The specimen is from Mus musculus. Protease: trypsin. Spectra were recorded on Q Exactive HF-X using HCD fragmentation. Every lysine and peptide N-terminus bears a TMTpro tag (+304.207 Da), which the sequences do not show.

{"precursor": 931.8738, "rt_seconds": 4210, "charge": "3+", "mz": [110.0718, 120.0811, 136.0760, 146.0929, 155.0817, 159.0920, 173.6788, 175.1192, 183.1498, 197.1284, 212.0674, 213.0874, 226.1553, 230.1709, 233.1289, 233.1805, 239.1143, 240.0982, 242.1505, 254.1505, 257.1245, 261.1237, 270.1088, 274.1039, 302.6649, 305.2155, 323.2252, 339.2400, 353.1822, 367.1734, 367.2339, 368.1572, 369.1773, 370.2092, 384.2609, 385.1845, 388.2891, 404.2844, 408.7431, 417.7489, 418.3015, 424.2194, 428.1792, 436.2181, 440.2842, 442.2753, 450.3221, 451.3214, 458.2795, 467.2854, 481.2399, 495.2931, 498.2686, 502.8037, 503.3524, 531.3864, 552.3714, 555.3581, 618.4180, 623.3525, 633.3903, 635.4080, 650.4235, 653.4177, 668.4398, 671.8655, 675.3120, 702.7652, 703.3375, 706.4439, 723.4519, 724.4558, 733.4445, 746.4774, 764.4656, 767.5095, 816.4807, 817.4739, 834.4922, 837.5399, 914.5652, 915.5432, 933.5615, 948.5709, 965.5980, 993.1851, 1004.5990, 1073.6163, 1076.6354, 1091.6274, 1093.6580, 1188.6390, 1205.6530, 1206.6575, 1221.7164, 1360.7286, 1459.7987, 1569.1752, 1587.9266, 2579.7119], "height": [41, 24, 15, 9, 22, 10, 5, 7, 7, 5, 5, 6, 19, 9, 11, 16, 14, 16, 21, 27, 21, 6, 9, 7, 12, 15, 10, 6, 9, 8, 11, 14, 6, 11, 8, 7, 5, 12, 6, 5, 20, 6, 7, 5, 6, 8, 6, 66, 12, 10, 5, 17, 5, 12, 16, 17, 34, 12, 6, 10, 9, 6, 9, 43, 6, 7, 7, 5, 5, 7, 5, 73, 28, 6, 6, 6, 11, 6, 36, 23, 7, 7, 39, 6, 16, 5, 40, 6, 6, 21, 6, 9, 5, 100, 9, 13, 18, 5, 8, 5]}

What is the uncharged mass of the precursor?
Mass (neutral) 2792.600 Da, computed as (m/z − 1.00728) × 3.

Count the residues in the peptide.
The peptide is 21 residues long.

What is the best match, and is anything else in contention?
LLSDTVASDPGVLQQQLATTK (99%)

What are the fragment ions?
1206.6575 = b9, 724.4558 = y4, 451.3214 = y1, 653.4177 = y3, 1004.5990 = b7, 933.5615 = b6, 834.4922 = b5, 552.3714 = y2, 733.4445 = b4, 254.1505 = int(PGV), 837.5399 = y5, 155.0817 = int(PG), 1091.6274 = b8, 257.1245 = int(QQ), 242.1505 = int(LQ), 418.3015 = b1, 1459.7987 = b12, 531.3864 = b2, 495.2931 = int(PGVLQ), 965.5980 = y6, 305.2155 = intact tag, 1360.7286 = b11, 370.2092 = int(LQQ), 816.4807 = b5-18, 367.2339 = int(PGVL), 623.3525 = int(PGVLQQ), 1221.7164 = y8, 270.1088 = int(DPG), 385.1845 = int(QQQ), 915.5432 = b6-18, 274.1039 = int(ASD), 706.4439 = y4-18, 1076.6354 = y7-17, 1093.6580 = y7, 213.0874 = int(DP), 948.5709 = y6-17, 369.1773 = int(DPGV), 1073.6163 = b8-18, 635.4080 = y3-18, 618.4180 = b3, 498.2686 = int(LQQQ)

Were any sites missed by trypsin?
Zero.

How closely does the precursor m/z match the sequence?
The m/z calculates to 931.8666, so the error is +7.7 ppm.

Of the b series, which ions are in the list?
b1, b2, b3, b4, b5, b6, b7, b8, b9, b11 and b12.

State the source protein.
Microtubule-actin cross-linking factor 1, isoforms 1/2/3/4 (Macf1, Q9QXZ0), residues 3987 to 4007.